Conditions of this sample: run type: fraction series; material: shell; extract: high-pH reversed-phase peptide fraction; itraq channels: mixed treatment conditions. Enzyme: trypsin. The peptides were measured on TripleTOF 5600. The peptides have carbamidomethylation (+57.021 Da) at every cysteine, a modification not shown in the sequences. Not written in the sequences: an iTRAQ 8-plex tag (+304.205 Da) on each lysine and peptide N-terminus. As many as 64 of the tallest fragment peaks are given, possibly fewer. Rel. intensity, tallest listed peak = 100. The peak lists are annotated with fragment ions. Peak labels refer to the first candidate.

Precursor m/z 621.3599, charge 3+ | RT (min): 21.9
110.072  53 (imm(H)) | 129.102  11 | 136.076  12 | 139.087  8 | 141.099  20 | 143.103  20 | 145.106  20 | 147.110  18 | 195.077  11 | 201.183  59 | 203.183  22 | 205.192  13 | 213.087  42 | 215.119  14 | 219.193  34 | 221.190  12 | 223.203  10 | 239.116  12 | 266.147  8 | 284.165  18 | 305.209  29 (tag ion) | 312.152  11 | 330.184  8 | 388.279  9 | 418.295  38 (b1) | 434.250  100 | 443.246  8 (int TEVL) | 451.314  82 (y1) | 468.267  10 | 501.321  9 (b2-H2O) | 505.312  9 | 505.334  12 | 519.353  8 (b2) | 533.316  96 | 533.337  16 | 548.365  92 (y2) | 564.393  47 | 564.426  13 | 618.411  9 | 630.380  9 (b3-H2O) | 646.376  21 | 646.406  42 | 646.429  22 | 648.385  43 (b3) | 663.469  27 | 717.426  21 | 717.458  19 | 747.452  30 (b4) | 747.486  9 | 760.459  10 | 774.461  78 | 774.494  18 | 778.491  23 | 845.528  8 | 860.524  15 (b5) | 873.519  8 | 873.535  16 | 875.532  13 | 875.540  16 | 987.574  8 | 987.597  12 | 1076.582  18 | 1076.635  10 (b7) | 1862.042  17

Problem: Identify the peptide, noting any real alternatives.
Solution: {"LTEVLTDTHPK": "99%"}

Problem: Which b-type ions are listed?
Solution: b1, b2, b3, b4, b5 and b7.